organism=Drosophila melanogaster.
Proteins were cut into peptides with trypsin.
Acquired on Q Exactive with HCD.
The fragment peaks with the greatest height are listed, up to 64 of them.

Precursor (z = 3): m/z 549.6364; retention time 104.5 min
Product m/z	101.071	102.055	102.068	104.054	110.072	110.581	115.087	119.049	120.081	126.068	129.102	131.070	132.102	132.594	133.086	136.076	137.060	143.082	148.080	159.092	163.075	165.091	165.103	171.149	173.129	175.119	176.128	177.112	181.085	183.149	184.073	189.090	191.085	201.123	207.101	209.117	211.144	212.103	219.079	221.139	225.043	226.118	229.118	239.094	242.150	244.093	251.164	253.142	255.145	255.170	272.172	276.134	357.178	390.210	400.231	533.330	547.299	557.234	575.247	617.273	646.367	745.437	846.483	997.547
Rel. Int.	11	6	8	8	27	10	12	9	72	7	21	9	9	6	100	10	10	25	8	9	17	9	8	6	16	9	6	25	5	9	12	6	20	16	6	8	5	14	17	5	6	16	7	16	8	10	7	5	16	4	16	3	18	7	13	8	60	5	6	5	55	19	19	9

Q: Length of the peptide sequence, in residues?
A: The peptide is 14 residues long.

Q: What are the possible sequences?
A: SMIQDLLTVVFQPR
Probability: 99%

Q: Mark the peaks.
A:
y(1)	175.119
y(2)	272.172
y(3)	400.231
y(4)	547.299
y(5)	646.367
y(6)	745.437
y(7)	846.483
b(2)	219.079
b(5)	575.247
y(2)-NH3	255.145
b(5)-H2O	557.234
a(2)	191.085
internal IQD	357.178
Imm-Q	101.071
Imm-M	104.054
Imm-F	120.081

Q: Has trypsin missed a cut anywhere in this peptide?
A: No site was missed.

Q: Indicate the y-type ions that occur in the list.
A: y1, y2, y3, y4, y5, y6 and y7.

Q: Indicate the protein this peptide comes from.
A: Uncharacterized protein, isoform A (Dmel\CG7692, Q9VVF8), residues 602 to 615 (shared; other genes: 1).